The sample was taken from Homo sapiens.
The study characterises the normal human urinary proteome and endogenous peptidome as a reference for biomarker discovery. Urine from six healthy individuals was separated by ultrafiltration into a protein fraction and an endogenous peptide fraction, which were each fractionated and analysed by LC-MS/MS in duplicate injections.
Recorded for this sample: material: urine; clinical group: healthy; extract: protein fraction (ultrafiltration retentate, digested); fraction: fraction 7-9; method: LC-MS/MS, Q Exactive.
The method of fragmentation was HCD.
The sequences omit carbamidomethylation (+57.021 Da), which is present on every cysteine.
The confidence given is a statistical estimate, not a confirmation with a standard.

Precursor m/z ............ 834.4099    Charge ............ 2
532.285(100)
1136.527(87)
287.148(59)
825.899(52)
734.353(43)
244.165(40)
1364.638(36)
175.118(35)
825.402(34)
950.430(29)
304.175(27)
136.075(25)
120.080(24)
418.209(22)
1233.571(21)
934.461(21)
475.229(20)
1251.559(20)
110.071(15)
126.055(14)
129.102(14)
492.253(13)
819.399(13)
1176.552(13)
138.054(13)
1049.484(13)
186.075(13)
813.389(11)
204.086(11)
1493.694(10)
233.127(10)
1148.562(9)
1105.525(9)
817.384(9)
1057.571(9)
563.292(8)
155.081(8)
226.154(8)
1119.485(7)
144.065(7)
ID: FRIDSVSEGNAGPYR
Estimated confidence: almost certain
Molecular formula: C72H110N22O24
Monoisotopic mass: 1666.8063 Da
Matched intensity: 79%
Bonds covered: 10 of 14
Order not fixed by the main ion series: F1-R2, S7-E8, G9-N10, P13-Y14
Identified fragments:
120.080: imm(F)
136.075: imm(Y)
155.081: internal GP
175.118: y1
287.148: b2-NH3
304.175: b2
418.209: y3-NH3
475.229: y4-NH3
492.253: y4
532.285: b4
563.292: y5
734.353: y7
825.402: precursor-H2O++
825.899: precursor-NH3++
934.461: b8
950.430: y9
1049.484: y10
1105.525: b10
1136.527: y11
1148.562: a11
1176.552: b11
1233.571: b12
1251.559: y12
1364.638: y13
1493.694: b14